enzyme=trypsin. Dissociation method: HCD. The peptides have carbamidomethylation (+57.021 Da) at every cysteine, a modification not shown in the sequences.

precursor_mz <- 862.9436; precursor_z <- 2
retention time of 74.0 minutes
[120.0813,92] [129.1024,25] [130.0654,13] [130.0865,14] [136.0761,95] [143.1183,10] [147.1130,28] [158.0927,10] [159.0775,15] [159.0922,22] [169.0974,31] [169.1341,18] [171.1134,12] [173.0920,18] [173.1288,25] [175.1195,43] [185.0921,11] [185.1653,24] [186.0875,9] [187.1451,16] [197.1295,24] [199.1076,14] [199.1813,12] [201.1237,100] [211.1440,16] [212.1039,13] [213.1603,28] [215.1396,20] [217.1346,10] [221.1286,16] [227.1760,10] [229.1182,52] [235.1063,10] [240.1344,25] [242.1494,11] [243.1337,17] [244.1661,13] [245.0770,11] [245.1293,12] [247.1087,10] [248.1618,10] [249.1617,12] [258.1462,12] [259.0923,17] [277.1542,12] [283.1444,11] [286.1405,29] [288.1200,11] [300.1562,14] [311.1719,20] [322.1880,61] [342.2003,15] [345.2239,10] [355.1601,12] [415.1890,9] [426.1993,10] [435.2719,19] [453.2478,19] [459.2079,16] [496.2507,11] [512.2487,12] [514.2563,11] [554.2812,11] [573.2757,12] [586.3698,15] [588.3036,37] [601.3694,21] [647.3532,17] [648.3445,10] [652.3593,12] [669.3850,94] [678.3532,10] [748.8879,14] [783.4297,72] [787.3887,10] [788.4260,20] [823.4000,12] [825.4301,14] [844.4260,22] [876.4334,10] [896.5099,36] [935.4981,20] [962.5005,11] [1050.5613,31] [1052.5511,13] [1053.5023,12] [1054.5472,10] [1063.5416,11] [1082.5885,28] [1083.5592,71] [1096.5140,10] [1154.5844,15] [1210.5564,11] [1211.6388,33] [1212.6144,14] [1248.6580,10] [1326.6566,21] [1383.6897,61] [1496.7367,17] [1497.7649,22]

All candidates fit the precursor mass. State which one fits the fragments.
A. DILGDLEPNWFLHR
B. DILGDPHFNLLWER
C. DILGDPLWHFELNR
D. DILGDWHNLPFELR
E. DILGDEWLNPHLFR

E, DILGDEWLNPHLFR.

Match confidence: firm, 99%
Explained peaks:
175.12  y1
322.19  y2
435.27  y3
669.39  y5
783.43  y6
896.51  y7
1082.59  y8
1211.64  y9
1326.66  y10
1383.69  y11
748.89  y12²⁺
229.12  b2
342.20  b3
514.26  b5
158.09  y1-NH3
652.36  y5-NH3
201.12  a2
286.14  LGD internal
120.08  Imm-F
159.09  Imm-W